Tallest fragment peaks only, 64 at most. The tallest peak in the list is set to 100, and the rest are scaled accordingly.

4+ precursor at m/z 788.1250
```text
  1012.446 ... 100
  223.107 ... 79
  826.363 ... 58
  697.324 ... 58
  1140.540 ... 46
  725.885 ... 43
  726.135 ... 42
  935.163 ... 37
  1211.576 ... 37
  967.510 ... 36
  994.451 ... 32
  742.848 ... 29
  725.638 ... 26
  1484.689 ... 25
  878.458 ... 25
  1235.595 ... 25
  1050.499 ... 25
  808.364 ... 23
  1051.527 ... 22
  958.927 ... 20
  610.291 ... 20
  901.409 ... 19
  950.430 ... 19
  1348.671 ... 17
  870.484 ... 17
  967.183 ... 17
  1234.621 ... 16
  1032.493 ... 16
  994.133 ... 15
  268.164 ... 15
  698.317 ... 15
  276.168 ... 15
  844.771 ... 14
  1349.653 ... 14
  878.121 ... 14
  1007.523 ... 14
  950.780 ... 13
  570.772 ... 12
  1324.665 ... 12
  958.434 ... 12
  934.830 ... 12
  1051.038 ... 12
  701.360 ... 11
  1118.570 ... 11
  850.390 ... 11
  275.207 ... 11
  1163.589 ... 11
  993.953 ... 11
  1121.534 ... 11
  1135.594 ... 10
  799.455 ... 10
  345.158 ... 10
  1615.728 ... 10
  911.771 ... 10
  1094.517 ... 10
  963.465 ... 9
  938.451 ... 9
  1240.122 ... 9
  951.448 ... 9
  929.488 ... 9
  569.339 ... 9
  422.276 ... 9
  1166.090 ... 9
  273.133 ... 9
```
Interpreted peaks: 276.17 y2, 345.16 int. C(+57.02)LA, 570.77 y9++, 610.29 y5, 697.32 y6, 742.85 y12++, 808.36 y13++, 826.36 y7, 850.39 b8, 901.41 y14++, 911.77 y23+++, 958.43 y15++, 963.47 b9, 993.95 y16++, 994.45 y8-H2O, 1012.45 y8, 1032.49 b10-H2O, 1050.50 b10, 1135.59 a11, 1140.54 y9, 1163.59 b11, 1211.58 y10, 1234.62 b12, 1324.67 y11, 1348.67 b13, 1484.69 y12, 1615.73 y13
Candidate peptides:
1) LGMDGYRGISLANWMC(+57.02)LAKWESGYNTR [very strong, 99%]
Modifications: carbamidomethylation on C16
Matched intensity: 49%

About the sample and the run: Sample organism: Homo sapiens. The sample: material: urine; method: MStern blot, Q Exactive, 75 min gradient, DDA. Digestion of the proteins employed trypsin. Fragmentation by HCD.